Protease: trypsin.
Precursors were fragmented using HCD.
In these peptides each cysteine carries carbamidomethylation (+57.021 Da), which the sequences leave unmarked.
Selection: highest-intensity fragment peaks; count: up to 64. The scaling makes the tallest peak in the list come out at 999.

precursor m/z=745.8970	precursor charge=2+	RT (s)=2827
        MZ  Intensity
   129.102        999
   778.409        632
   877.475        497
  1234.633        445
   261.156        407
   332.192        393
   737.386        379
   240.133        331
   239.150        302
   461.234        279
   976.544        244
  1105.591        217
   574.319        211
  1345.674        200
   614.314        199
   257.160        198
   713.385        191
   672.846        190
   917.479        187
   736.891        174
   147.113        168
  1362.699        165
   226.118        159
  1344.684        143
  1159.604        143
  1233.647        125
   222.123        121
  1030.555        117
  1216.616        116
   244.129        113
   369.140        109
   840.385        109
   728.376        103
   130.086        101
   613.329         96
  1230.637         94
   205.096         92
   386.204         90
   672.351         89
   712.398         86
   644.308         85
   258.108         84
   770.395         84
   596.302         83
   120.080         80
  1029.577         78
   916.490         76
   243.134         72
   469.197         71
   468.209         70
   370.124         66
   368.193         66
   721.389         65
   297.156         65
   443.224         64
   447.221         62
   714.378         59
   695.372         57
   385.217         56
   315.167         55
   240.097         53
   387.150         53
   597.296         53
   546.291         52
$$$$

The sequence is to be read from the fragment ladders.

Given a precursor m/z of 745.8970 and a charge of 2+, the neutral mass equals 1489.779 Da.

Here is the y series, read from the C-terminus and starting from water plus a proton (19.018):
y1 147.113: +128.095 = K
y2 261.156: +114.043 = N
y3 332.192: +71.036 = A
y4 461.234: +129.042 = E
y5 574.319: +113.085 = L/I
y6 721.389: +147.070 = F
y7 778.409: +57.020 = G
y8 877.475: +99.066 = V
y9 976.544: +99.069 = V
y10 1105.591: +129.047 = E
y11 1234.633: +129.042 = a gap consistent with E
y12 1362.699: +128.066 = Q
Gap from the last y ion to MH+: 128.09 = K

Stepping through the b ions from the N-terminus, beginning from a proton (1.007):
b2 257.160: +256.153 = possibly K + Q
b3 386.204: +129.044 = a gap consistent with E
b5 614.314: +228.110 = possibly D + L/I, or E + V, or M + P
b6 713.385: +99.071 = V
b7 770.395: +57.010 = G
b8 917.479: +147.084 = F
b9 1030.555: +113.076 = L/I
b10 1159.604: +129.049 = E
b11 1230.637: +71.033 = A
b12 1344.684: +114.047 = N
Final b -> MH+ less water: 128.09 = K

Sequence with mass gaps: KQ[gap 129.044]EVVGFLEANK. Read L as L or I.

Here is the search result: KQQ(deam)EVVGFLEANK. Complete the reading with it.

129.044 = Q(deam) (calculated 129.043)
Total: 1489.778 Da calculated, 1489.779 Da from the precursor.

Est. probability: 99%
Explained peaks: 147.113 y1 | 261.156 y2 | 332.192 y3 | 461.234 y4 | 574.319 y5 | 721.389 y6 | 778.409 y7 | 877.475 y8 | 976.544 y9 | 1105.591 y10 | 1234.633 y11 | 1362.699 y12 | 257.160 b2 | 386.204 b3 | 614.314 b5 | 713.385 b6 | 770.395 b7 | 917.479 b8 | 1030.555 b9 | 1159.604 b10 | 1230.637 b11 | 1344.684 b12 | 672.846 b12^2+ | 129.102 y1-H2O | 130.086 y1-NH3 | 244.129 y2-NH3 | 315.167 y3-NH3 | 443.224 y4-H2O | 1216.616 y11-H2O | 1345.674 y12-NH3 | 239.150 b2-H2O | 240.133 b2-NH3 | 368.193 b3-H2O | 596.302 b5-H2O | 597.296 b5-NH3 | 695.372 b6-H2O | 736.891 p-H2O^2+ | 737.386 p-NH3^2+ | 205.096 GF internal | 243.134 LE internal | 258.108 QQ(deam) internal | 369.140 QQ(deam)E-H2O internal | 387.150 QQ(deam)E internal | 447.221 GFLE internal | 120.080 imm F